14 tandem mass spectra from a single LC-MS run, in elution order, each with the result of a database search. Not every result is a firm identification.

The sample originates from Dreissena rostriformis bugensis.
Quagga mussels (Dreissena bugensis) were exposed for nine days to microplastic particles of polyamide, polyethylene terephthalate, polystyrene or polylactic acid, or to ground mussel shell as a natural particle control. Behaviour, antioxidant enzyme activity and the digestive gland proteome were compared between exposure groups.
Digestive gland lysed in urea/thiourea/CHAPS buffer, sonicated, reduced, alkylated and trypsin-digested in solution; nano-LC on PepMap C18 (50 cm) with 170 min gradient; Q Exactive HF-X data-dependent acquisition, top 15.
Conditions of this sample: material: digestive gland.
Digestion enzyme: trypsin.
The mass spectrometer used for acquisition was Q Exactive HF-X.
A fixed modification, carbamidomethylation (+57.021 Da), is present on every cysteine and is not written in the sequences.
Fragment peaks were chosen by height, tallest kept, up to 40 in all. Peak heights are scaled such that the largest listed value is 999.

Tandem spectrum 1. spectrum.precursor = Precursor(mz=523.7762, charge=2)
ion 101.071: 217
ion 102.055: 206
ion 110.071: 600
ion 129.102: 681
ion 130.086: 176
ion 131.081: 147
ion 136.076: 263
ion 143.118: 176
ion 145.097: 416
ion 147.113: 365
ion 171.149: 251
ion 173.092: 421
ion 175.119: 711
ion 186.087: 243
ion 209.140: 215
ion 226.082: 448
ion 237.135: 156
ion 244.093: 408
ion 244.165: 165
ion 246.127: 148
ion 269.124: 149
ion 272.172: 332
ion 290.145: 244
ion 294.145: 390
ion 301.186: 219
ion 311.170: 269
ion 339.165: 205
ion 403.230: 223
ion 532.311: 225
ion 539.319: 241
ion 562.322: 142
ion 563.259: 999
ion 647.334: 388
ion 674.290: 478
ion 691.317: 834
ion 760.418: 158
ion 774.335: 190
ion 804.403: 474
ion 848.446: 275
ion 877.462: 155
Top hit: ANTLDTGNIK
Conf.: very likely, 90%
Next best: none
Molecular formula: C43H75N13O17 | Precursor mass error: -2.4 ppm | Source protein: Pre-mRNA-processing factor 40 homolog B (DPMN_063270, A0A9D4CBB7) | Precursor neutral mass: 1045.538 Da
Interpreted peaks:
129.102 y_1-H2O
130.086 y_1-NH3
147.113 y_1
186.087 b_2
269.124 b_3-H2O
532.311 y_5
647.334 y_6
760.418 y_7

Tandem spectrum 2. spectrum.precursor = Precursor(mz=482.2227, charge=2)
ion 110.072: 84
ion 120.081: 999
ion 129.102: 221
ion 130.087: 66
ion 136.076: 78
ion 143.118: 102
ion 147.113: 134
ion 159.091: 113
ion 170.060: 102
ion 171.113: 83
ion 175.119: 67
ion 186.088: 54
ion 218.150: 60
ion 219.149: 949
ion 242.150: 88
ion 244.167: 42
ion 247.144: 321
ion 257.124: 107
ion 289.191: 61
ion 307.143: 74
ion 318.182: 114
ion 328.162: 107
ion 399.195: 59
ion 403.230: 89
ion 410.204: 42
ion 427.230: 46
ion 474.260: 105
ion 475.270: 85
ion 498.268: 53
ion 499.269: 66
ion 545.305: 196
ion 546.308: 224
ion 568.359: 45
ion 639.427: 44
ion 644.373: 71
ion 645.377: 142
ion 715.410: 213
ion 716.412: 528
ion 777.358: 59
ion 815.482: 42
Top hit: QGSSTQGNGK
Conf.: long shot, 30%
Next best: QGGREECK [long shot, 15%]
Precursor neutral mass: 962.431 Da
Interpreted peaks under the best match:
129.102 y_1-H2O
130.087 y_1-NH3
147.113 y_1
186.088 b_2
318.182 y_3

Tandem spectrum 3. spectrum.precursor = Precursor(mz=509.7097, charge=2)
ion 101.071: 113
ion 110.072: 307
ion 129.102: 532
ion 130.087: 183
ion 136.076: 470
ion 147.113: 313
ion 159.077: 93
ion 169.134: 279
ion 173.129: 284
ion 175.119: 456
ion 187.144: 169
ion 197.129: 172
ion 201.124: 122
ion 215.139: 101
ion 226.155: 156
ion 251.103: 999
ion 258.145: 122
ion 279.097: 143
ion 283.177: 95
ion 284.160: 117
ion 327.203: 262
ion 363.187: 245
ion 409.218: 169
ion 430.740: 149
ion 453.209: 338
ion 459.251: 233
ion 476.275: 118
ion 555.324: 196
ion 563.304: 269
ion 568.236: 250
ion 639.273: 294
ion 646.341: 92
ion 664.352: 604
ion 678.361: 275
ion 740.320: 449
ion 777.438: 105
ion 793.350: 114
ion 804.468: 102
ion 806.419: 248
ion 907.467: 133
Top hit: DYTADYDR
Conf.: very likely, 90%
Next best: none
Molecular formula: C43H59N11O18 | Precursor mass error: +0.9 ppm | Source protein: Band 7 domain-containing protein (DPMN_035263, A0A9D4M980) | Precursor neutral mass: 1017.405 Da
Interpreted peaks:
136.076 Imm-Y
175.119 y_1
251.103 a_2
279.097 b_2
453.209 y_3
568.236 y_4
639.273 y_5
740.320 y_6

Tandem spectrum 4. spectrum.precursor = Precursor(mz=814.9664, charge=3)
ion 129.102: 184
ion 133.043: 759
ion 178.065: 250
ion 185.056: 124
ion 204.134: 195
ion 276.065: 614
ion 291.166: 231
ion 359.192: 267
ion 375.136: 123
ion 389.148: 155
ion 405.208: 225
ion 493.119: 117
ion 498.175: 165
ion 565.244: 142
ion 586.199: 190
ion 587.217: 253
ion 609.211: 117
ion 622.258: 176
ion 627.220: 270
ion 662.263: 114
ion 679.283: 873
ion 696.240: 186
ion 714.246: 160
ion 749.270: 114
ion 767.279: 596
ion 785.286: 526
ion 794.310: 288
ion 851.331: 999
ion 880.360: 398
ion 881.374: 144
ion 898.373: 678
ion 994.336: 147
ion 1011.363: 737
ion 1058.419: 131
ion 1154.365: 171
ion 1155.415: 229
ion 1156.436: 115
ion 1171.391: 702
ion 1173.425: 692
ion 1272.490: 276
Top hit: no confident match
Precursor neutral mass: 2441.877 Da

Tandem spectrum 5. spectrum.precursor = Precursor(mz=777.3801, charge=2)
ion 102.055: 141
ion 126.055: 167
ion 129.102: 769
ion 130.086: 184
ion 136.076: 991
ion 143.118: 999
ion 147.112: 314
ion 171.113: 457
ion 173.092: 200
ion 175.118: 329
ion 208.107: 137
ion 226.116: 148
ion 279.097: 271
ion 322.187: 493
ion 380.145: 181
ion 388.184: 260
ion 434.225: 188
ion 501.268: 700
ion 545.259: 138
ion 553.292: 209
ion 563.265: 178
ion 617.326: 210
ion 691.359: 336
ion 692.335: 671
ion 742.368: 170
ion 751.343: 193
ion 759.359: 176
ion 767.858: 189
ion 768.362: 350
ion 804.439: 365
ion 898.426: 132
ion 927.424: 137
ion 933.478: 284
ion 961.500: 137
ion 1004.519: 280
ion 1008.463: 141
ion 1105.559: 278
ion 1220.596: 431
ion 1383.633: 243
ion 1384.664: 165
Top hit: no confident match
Precursor neutral mass: 1552.746 Da

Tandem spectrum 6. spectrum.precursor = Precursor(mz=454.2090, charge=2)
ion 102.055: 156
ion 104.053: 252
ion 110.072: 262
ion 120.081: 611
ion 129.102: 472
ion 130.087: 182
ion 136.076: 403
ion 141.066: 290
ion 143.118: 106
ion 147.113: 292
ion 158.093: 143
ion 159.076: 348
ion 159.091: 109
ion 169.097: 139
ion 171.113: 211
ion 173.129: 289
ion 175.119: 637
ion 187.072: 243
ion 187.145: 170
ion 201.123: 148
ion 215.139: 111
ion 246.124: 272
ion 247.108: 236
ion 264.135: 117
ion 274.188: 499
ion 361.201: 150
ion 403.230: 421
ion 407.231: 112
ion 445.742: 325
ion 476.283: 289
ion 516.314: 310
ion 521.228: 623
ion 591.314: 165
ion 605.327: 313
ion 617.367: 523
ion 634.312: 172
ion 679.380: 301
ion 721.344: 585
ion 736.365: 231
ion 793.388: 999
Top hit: none found
Precursor neutral mass: 906.403 Da

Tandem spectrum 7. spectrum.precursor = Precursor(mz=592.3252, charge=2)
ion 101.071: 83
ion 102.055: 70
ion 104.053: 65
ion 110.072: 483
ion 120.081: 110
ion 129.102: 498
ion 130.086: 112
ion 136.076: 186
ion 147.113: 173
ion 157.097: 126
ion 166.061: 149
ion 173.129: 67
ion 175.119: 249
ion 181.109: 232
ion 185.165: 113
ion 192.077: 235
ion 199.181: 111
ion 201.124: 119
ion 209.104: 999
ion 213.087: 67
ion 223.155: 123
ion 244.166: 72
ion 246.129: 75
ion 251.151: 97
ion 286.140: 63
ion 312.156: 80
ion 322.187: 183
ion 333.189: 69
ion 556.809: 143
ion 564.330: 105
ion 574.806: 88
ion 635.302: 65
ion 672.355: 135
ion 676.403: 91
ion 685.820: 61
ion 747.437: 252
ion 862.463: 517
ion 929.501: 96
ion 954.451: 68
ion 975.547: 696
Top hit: HALDMVKELK
Conf.: long shot, 35%
Next best: AHLDMVKELK [long shot, 10%]; AHLRGCLQTK [long shot, 5%]
Precursor neutral mass: 1182.636 Da
Interpreted peaks under the best match:
102.055 Imm-E
104.053 Imm-M
110.072 Imm-H
129.102 y_1-H2O
130.086 y_1-NH3
147.113 y_1
181.109 a_2
209.104 b_2
322.187 b_3
747.437 y_6
862.463 y_7
975.547 y_8

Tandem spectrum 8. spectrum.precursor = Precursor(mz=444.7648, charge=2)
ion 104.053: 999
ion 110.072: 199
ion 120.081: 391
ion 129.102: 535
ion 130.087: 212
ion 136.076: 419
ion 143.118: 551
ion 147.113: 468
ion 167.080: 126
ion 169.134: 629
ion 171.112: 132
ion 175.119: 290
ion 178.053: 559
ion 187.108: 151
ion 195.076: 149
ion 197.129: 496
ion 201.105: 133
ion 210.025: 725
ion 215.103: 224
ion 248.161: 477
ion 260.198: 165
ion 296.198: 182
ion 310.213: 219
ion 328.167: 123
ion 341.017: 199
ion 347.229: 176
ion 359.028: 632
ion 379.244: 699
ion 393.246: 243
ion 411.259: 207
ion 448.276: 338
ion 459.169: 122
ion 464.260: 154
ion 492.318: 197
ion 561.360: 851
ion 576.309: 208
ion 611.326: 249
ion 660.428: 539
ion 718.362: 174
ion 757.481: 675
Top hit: MPVTLSLK
Conf.: very likely, 95%
Next best: none
Molecular formula: C40H73N9O11S | Precursor mass error: +0.0 ppm | Source protein: MAGUK p55 subfamily member 7 (DPMN_182458, A0A9D4DFN1) | Precursor neutral mass: 887.515 Da
Interpreted peaks:
104.053 Imm-M
129.102 y_1-H2O
130.087 y_1-NH3
147.113 y_1
201.105 a_2
260.198 y_2
328.167 b_3
347.229 y_3
379.244 y_7(2+)
411.259 int PVTL
561.360 y_5
611.326 b_6-H2O
660.428 y_6
757.481 y_7

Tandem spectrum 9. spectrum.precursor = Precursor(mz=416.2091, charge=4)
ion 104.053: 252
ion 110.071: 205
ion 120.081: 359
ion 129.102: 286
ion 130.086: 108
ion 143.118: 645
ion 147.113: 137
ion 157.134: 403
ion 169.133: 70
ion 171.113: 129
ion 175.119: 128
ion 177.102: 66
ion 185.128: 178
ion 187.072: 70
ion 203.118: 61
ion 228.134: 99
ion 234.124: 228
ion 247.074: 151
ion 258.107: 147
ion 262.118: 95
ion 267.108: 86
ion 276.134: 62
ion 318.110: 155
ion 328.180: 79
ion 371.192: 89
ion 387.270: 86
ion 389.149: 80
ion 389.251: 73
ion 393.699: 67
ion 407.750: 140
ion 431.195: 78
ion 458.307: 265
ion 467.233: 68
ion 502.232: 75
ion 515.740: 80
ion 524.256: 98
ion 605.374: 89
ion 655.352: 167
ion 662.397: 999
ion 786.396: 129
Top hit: unknown
Precursor neutral mass: 1660.807 Da

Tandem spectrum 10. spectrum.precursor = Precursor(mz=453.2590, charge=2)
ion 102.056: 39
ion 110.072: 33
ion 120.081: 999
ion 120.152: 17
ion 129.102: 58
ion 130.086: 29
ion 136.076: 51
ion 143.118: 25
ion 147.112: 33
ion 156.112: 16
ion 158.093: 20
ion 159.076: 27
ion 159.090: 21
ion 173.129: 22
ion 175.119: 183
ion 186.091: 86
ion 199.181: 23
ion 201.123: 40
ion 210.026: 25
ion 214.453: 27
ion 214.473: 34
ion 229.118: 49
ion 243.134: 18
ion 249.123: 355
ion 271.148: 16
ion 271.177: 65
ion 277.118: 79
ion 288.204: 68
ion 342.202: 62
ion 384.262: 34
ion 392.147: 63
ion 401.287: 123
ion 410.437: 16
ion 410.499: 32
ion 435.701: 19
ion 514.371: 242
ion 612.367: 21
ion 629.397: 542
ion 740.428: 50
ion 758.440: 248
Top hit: FEDILIR
Conf.: near certain, 98%
Next best: none
Molecular formula: C42H68N10O12 | Precursor mass error: +1.8 ppm | Source protein: adenosine deaminase (DPMN_014480, A0A9D4S2R8) | Precursor neutral mass: 904.503 Da
Interpreted peaks:
102.056 Imm-E
120.081 Imm-F
158.093 y_1-NH3
175.119 y_1
201.123 int DI-CO
229.118 int DI
249.123 a_2
271.177 y_2-NH3
277.118 b_2
288.204 y_2
342.202 int DIL
384.262 y_3-NH3
392.147 b_3
401.287 y_3
514.371 y_4
612.367 y_5-NH3
629.397 y_5
740.428 y_6-H2O
758.440 y_6

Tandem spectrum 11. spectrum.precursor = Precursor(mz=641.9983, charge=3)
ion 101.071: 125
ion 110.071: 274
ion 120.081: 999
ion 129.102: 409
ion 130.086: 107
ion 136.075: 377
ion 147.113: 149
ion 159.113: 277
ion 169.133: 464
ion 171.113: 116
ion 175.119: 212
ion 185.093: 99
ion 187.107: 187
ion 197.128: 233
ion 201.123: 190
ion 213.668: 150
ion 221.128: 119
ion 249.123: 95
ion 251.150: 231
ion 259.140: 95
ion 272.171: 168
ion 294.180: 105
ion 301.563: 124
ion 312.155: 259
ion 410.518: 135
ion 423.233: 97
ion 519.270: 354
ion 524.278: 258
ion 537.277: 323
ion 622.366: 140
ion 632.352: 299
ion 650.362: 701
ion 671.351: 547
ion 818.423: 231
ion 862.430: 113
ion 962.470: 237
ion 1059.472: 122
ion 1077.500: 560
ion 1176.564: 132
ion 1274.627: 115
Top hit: unassigned
Precursor neutral mass: 1922.973 Da

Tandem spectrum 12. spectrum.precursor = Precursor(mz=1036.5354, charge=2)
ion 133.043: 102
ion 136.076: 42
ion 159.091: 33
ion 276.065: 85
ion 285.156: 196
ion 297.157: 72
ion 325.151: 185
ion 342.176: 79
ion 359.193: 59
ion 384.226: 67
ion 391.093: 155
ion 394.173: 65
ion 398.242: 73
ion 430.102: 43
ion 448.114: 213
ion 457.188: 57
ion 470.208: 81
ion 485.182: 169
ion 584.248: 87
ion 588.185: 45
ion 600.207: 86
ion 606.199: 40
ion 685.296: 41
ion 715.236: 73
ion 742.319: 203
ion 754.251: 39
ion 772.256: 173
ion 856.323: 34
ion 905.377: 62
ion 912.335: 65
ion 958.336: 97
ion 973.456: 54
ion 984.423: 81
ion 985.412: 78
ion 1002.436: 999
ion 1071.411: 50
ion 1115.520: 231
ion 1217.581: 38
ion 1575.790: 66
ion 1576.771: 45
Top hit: VNAVLPGFTVTPMTDAVPDK
Conf.: likely, 75%
Next best: none
Precursor neutral mass: 2071.056 Da
Interpreted peaks:
285.156 b_3
359.193 y_3
384.226 b_4
973.456 y_9
1575.790 y_15

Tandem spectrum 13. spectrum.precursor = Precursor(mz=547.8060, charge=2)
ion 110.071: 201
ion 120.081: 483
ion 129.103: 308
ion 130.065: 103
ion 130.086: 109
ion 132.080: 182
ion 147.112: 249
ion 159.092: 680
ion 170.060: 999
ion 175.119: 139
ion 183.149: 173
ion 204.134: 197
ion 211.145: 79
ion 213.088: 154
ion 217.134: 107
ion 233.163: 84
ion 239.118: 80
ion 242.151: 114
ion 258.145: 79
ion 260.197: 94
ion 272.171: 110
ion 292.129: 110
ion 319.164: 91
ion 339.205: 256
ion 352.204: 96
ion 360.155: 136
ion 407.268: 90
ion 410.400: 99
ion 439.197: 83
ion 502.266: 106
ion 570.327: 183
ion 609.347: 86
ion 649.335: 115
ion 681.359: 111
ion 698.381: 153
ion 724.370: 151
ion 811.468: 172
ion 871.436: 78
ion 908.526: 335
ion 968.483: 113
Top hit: WPLQYFLK
Conf.: near certain, 99%
Next best: none
Molecular formula: C57H79N11O11 | Precursor mass error: +1.3 ppm | Source protein: cellulase (DPMN_047839, A0A9D4D9L0) | Precursor neutral mass: 1093.597 Da
Interpreted peaks:
120.081 Imm-F
129.103 y_1-H2O
130.086 y_1-NH3
147.112 y_1
159.092 Imm-W
260.197 y_2
339.205 int PLQ
407.268 y_3
439.197 int QYF
502.266 int PLQY
570.327 y_4
649.335 int PLQYF
681.359 y_5-NH3
698.381 y_5
811.468 y_6
908.526 y_7

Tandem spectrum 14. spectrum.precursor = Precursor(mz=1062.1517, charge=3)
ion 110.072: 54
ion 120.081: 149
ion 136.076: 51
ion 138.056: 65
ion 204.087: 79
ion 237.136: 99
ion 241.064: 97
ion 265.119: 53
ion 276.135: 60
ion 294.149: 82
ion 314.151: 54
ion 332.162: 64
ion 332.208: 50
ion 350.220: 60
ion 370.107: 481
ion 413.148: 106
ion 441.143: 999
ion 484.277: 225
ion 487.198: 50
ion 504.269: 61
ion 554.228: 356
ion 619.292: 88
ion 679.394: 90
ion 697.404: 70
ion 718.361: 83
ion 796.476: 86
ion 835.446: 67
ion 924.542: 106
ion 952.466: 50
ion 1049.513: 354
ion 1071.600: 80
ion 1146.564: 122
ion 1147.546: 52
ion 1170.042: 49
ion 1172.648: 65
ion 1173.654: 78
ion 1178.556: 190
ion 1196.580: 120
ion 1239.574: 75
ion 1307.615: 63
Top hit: no reliable match
Precursor neutral mass: 3183.433 Da